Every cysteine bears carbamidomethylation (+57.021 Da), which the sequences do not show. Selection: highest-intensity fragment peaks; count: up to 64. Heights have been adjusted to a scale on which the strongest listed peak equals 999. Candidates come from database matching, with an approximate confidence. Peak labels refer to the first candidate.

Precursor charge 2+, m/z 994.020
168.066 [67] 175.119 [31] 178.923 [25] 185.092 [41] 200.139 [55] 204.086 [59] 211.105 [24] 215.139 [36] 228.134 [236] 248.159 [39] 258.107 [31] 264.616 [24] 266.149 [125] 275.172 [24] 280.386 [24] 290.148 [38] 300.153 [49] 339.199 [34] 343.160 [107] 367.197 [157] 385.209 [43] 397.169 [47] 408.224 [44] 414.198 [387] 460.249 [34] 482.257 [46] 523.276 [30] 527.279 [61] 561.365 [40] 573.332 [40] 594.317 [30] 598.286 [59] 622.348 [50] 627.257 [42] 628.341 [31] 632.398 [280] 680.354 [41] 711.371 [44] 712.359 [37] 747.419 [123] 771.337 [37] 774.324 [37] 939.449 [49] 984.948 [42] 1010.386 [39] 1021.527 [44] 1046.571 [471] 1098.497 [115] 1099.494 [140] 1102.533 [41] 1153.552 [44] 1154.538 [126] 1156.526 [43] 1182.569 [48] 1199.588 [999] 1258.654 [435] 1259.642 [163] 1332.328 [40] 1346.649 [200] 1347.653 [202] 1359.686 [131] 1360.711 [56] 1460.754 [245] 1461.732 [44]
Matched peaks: a2 = 200.139, b2-NH3 = 211.105, internal-IT = 215.139, b2 = 228.134, y2 = 248.159, internal-LDA = 300.153, b3 = 343.160, b4-NH3 = 397.169, b4 = 414.198, b5 = 527.279, y5 = 561.365, internal-PDPTTN[Deamidated] = 627.257, b6 = 628.341, y6 = 632.398, y13++ = 680.354, b7-H2O = 711.371, b7-NH3 = 712.359, y7 = 747.419, y10 = 1046.571, y12 = 1258.654, y13 = 1359.686, y14 = 1460.754
Best candidate: NLDAITTPDPTTN[Deamidated]ASLLTK (confidence 99%)
Elemental formula: C85H143N21O33
Matched intensity: 45%

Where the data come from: organism=Homo sapiens. Sample details: material: monocyte culture supernatant (secretome); method: SDS-PAGE in-gel digest, nanoLC-MS/MS Q Exactive HCD, label-free. Cleaved with trypsin. Which fragmentation method? HCD.